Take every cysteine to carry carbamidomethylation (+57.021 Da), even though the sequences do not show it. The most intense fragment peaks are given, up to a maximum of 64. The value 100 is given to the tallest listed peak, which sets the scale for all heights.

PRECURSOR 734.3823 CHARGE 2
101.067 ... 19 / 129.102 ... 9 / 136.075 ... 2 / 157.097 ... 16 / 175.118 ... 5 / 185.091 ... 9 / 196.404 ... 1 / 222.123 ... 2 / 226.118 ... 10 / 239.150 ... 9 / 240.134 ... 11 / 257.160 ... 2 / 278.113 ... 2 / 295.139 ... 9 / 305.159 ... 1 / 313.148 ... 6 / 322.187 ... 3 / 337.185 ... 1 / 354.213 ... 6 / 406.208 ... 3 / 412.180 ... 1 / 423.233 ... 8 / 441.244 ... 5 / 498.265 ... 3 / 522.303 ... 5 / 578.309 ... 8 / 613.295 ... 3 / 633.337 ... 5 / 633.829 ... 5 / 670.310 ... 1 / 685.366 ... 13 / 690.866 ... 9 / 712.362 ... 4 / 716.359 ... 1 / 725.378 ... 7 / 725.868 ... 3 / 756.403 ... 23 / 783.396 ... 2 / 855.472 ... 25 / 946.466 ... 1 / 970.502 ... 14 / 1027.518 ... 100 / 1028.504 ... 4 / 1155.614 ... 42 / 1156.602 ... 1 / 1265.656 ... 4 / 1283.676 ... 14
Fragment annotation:
175.118 y(1)
322.187 y(2)
423.233 y(3)
522.303 y(4)
685.366 y(5)
756.403 y(6)
855.472 y(7)
970.502 y(8)
1027.518 y(9)
1155.614 y(10)
578.309 y(10)++
1283.676 y(11)
690.866 y(12)++
185.091 b(2)
313.148 b(3)
441.244 b(4)
498.265 b(5)
613.295 b(6)
712.362 b(7)
783.396 b(8)
946.466 b(9)
305.159 y(2)-NH3
406.208 y(3)-NH3
1265.656 y(11)-H2O
633.337 y(11)-H2O++
633.829 y(11)-NH3++
295.139 b(3)-H2O
1028.504 b(10)-NH3
157.097 a(2)
725.378 precursor-H2O++
725.868 precursor-NH3++
226.118 int. PQ
257.160 int. QK
354.213 int. PQK
136.075 immonium Y
Assignment: SPQKGDVAYVTFR
Reliability: 99%
Modified residues: none; Molecular formula: C66H102N18O20; Precursor mass error: -1.2 ppm; Share of listed intensity explained: 86%; Backbone bonds with an ion: 12 of 12; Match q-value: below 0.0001; From protein: Pyrroloquinoline quinone-dependent pyranose dehydrogenase beta-propeller domain-containing protein (SMACR_09305, A0A8S8ZWW0); Protein positions: 343-355; Species: Sordaria macrospora; Neutral mass: 1466.750 Da; Peptide ends: one end was not made by the enzyme; Order not fixed by the main ion series: none

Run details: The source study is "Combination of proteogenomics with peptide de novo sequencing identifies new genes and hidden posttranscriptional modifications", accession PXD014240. Species of origin: Sordaria macrospora. Experimental condition: strain: R19027 (wild type); genotype: wild type; genome: PRJNA391581; material: mycelium; time: 7 days; medium: BMM liquid medium; method: trypsin digestion, pH 8. Cleavage enzyme: trypsin.